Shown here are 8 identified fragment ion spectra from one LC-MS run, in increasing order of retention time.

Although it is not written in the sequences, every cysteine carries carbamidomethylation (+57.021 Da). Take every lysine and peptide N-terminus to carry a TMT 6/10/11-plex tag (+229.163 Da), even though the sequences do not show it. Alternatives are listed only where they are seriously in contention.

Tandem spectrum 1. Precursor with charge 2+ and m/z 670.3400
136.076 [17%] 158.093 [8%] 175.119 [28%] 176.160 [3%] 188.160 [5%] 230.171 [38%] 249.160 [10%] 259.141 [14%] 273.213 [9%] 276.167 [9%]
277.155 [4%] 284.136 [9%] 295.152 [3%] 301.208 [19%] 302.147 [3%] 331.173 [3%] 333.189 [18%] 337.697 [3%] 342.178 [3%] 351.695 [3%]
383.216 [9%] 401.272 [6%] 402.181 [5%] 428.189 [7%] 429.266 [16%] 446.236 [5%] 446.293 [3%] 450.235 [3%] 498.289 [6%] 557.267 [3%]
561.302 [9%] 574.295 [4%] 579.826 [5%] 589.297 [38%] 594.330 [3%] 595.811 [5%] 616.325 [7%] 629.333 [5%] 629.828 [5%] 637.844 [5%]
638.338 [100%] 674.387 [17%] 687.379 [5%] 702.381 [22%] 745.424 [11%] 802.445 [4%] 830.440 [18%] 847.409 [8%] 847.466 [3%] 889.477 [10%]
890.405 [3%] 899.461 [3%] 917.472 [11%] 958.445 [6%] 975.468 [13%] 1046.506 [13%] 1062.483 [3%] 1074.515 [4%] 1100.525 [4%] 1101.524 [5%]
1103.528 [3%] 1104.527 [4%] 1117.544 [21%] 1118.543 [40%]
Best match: AQCIQSM[Oxidation]TR (confidence 0.99)
Elemental formula: C50[13C]4H95N16[15N]O18S2
Explained intensity: 63%
Observed mass: 1338.665 Da
Peak identities:
- 158.093: y1-NH3
- 175.119: y1
- 230.171: tag ion
- 259.141: y2-NH3
- 273.213: a1
- 276.167: y2
- 301.208: b1
- 401.272: a2
- 402.181: internal-QCI
- 429.266: b2
- 446.236: y4-CH4SO
- 561.302: a3
- 574.295: y5-CH4SO
- 589.297: b3
- 638.338: parent-CH4SO(2+)
- 674.387: a4
- 687.379: y6-CH4SO
- 702.381: b4
- 802.445: a5
- 830.440: b5
- 847.409: y7-CH4SO
- 889.477: a6
- 899.461: b6-H2O
- 917.472: b6
- 975.468: y8-CH4SO
- 1046.506: b7-H2O

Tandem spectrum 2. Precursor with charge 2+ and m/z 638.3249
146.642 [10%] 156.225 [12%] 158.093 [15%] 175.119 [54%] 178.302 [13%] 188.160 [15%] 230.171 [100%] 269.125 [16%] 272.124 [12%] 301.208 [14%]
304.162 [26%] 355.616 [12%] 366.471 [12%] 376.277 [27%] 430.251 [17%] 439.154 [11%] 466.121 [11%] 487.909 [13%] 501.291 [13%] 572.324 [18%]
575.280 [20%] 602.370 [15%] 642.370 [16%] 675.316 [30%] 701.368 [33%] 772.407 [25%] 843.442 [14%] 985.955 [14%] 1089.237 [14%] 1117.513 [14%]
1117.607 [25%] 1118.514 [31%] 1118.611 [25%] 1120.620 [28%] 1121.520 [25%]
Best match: AEAAEAAEER (confidence 0.99)
Elemental formula: C49[13C]4H87N14[15N]O21
Explained intensity: 48%
Observed mass: 1274.635 Da
Peak identities:
- 158.093: y1-NH3
- 175.119: y1
- 230.171: tag ion
- 272.124: internal-EAA
- 301.208: b1
- 304.162: y2
- 430.251: b2
- 501.291: b3
- 572.324: b4
- 575.280: y5
- 701.368: b5
- 772.407: b6
- 843.442: b7

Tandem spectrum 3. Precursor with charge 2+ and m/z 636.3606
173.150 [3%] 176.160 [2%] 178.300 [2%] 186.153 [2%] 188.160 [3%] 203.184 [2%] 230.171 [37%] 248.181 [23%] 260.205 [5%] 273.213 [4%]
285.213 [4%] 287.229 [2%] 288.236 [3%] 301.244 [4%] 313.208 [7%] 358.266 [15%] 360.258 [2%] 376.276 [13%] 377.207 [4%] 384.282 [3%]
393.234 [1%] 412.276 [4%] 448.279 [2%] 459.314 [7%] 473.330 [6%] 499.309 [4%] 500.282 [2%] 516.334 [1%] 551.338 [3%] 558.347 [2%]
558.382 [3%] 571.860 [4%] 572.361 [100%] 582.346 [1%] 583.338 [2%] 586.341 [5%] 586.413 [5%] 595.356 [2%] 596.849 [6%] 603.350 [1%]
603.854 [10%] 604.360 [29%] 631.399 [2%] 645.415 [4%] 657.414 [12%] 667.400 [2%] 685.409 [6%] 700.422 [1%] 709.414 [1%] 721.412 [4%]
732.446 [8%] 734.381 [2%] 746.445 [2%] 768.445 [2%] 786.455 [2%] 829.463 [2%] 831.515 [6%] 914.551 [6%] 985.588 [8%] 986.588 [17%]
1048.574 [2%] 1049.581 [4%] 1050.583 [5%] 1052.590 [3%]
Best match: M[Oxidation]VSSVM[Oxidation]K (confidence 0.90)
Elemental formula: C48[13C]8H100N10[15N]2O16S2
Explained intensity: 34%
Observed mass: 1270.707 Da
Peak identities:
- 230.171: tag ion
- 358.266: y1-H2O
- 376.276: y1
- 377.207: b1
- 412.276: b2-CH4SO
- 448.279: a2
- 459.314: y2-CH4SO
- 499.309: b3-CH4SO
- 558.382: y3-CH4SO
- 586.341: b4-CH4SO
- 604.360: parent-CH4SO(2+)
- 645.415: y4-CH4SO
- 685.409: b5-CH4SO
- 709.414: y4
- 732.446: y5-CH4SO
- 831.515: y6-CH4SO

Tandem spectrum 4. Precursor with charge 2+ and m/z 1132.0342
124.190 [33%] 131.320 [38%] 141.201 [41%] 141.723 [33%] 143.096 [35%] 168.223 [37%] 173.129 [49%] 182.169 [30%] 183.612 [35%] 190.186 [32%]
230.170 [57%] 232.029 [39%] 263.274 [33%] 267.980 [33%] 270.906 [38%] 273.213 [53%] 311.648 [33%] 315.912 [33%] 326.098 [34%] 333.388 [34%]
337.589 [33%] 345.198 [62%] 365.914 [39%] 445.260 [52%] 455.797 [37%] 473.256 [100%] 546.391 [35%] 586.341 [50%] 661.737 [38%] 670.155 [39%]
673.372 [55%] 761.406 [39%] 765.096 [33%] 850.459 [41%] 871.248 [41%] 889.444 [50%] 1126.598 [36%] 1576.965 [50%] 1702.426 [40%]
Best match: DGALSSESGASSSSYSGESLR (confidence 0.90)
Elemental formula: C88[13C]4H148N25[15N]O40
Explained intensity: 26%
Observed mass: 2262.054 Da
Peak identities:
- 230.170: tag ion
- 345.198: b1
- 445.260: a3
- 473.256: b3
- 586.341: b4
- 673.372: b5
- 889.444: b7

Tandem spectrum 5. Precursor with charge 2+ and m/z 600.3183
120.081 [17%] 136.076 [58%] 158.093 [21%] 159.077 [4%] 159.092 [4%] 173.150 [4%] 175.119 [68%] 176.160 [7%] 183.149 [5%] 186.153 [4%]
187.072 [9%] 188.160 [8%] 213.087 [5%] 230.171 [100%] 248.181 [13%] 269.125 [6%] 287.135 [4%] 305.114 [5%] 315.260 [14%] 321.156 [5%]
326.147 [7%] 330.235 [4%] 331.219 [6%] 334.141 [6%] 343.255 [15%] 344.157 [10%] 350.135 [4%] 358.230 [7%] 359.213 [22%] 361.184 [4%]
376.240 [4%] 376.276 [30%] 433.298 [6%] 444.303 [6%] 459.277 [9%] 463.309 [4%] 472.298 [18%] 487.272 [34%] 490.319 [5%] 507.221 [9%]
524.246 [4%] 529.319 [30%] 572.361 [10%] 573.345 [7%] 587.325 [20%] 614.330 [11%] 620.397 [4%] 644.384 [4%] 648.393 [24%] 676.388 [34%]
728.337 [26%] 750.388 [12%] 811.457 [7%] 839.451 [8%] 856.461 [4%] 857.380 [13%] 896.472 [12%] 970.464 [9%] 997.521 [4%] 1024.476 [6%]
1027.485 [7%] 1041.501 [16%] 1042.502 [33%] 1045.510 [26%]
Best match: LEGFYGER (confidence 0.99)
Elemental formula: C52[13C]4H83N12[15N]O16
Explained intensity: 58%
Observed mass: 1198.622 Da
Peak identities:
- 120.081: immonium F
- 136.076: immonium Y
- 158.093: y1-NH3
- 159.077: internal-EG-CO
- 175.119: y1
- 187.072: internal-EG
- 230.171: tag ion
- 287.135: y2-NH3
- 315.260: a1
- 334.141: internal-EGF
- 343.255: b1
- 344.157: y3-NH3
- 350.135: internal-YGE
- 361.184: y3
- 444.303: a2
- 472.298: b2
- 507.221: y4-NH3
- 524.246: y4
- 529.319: b3
- 648.393: a4
- 676.388: b4
- 728.337: y6
- 811.457: a5
- 839.451: b5
- 857.380: y7
- 896.472: b6

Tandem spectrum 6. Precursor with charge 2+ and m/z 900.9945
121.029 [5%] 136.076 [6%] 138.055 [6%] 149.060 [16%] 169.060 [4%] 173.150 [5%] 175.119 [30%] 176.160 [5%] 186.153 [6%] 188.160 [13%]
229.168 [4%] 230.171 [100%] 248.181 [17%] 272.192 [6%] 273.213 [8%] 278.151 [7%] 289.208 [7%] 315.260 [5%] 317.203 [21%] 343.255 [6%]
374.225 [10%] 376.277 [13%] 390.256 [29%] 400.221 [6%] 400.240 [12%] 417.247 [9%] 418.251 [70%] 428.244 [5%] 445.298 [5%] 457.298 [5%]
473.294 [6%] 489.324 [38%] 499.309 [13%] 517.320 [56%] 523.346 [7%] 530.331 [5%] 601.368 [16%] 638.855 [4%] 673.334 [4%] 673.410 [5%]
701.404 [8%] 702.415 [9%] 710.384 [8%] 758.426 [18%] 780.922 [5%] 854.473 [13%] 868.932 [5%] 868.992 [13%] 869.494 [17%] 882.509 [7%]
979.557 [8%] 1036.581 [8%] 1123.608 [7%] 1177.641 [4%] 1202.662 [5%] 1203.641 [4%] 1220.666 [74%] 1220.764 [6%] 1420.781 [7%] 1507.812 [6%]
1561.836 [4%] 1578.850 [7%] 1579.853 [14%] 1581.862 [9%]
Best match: STVPSGPPM[Oxidation]TAILER (confidence 0.99)
Elemental formula: C75[13C]4H134N19[15N]O25S
Explained intensity: 69%
Observed mass: 1799.974 Da
Peak identities:
- 175.119: y1
- 230.171: tag ion
- 289.208: a1
- 317.203: b1
- 390.256: a2
- 400.221: y3-NH3
- 400.240: b2-H2O
- 417.247: y3
- 418.251: b2
- 489.324: a3
- 499.309: b3-H2O
- 517.320: b3
- 530.331: y4
- 601.368: y5
- 673.410: a5
- 701.404: b5
- 702.415: y6
- 758.426: b6
- 868.992: parent-CH4SO(2+)
- 869.494: parent-CH4SO(2+) M+1
- 882.509: y8-CH4SO
- 979.557: y9-CH4SO
- 1036.581: y10-CH4SO
- 1123.608: y11-CH4SO
- 1220.666: y12-CH4SO
- 1420.781: y14-CH4SO

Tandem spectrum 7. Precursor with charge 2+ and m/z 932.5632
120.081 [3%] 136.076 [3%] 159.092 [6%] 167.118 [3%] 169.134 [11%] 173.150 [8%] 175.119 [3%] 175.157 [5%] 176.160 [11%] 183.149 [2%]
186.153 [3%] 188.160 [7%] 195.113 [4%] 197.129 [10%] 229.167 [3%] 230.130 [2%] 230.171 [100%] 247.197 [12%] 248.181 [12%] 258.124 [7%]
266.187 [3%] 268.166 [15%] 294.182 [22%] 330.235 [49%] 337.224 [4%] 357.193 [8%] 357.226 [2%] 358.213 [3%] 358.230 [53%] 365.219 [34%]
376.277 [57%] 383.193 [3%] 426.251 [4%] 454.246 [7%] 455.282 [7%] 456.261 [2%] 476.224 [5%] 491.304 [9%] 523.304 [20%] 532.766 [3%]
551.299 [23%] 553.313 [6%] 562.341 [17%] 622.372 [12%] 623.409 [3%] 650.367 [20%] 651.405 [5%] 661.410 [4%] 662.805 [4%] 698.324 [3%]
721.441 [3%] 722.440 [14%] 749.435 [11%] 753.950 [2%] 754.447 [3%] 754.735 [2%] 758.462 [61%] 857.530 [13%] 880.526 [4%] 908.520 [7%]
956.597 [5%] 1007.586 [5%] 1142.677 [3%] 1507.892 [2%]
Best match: QPPVAWVVPVADK (confidence 0.99)
Elemental formula: C83[13C]8H144N18[15N]2O21
Explained intensity: 80%
Observed mass: 1863.112 Da
Peak identities:
- 159.092: immonium W
- 167.118: internal-PP-CO
- 169.134: internal-PV-CO
- 195.113: internal-PP
- 197.129: internal-PV
- 230.130: internal-AW-CO
- 230.171: tag ion
- 258.124: internal-AW
- 268.166: internal-PVA
- 294.182: internal-PPV
- 330.235: a1
- 357.193: internal-VAW
- 358.230: b1
- 365.219: internal-PPVA
- 376.277: y1
- 383.193: internal-PVAD
- 454.246: internal-PVAW
- 455.282: b2
- 456.261: internal-VAWV
- 491.304: y2
- 551.299: internal-PPVAW
- 553.313: internal-PVAWV
- 562.341: y3
- 623.409: a4
- 650.367: internal-PPVAWV
- 651.405: b4
- 661.410: y4
- 722.440: b5
- 753.950: y12(2+)
- 754.447: y12(2+) M+1
- 758.462: y5
- 857.530: y6
- 880.526: a6
- 908.520: b6
- 956.597: y7
- 1007.586: b7
- 1142.677: y8

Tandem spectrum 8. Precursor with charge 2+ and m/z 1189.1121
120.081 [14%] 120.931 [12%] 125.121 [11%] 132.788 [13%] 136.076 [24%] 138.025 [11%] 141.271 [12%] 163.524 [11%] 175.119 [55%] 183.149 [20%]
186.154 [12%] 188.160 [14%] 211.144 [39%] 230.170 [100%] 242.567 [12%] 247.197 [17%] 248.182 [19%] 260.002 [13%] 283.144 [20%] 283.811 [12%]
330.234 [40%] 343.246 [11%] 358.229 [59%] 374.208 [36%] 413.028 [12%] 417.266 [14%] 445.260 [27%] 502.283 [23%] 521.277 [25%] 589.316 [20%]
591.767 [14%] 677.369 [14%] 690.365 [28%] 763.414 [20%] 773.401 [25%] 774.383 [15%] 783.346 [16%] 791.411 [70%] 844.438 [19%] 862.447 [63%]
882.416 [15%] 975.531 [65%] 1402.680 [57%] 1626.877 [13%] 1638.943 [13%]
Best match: QSGSTTALPLYFVGLYCDR (confidence 0.99)
Elemental formula: C104[13C]4H166N25[15N]O32S
Explained intensity: 78%
Observed mass: 2376.210 Da
Peak identities:
- 120.081: immonium F
- 136.076: immonium Y
- 175.119: y1
- 183.149: internal-LP-CO
- 211.144: internal-LP
- 230.170: tag ion
- 330.234: a1
- 358.229: b1
- 374.208: internal-PLY
- 417.266: a2
- 445.260: b2
- 502.283: b3
- 521.277: internal-PLYF
- 589.316: b4
- 677.369: internal-PLYFVG
- 690.365: b5
- 763.414: a6
- 773.401: b6-H2O
- 774.383: b6-NH3
- 783.346: y6
- 791.411: b6
- 844.438: y14(2+)
- 862.447: b7
- 882.416: y7
- 975.531: b8
- 1402.680: y11

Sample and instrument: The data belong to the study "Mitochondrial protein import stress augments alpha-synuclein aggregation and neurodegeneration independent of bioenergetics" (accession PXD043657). In terms of species, the sample is from Mus musculus. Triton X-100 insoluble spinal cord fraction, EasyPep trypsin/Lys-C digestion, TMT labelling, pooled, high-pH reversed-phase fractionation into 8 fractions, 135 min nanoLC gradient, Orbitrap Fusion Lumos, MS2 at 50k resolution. Conditions of this sample: material: spinal cord, Triton X-100 insoluble fraction; extract: 0.5% Triton X-100 insoluble fraction. Peptides were produced with trypsin as the protease. The peptides were measured on Orbitrap Fusion Lumos.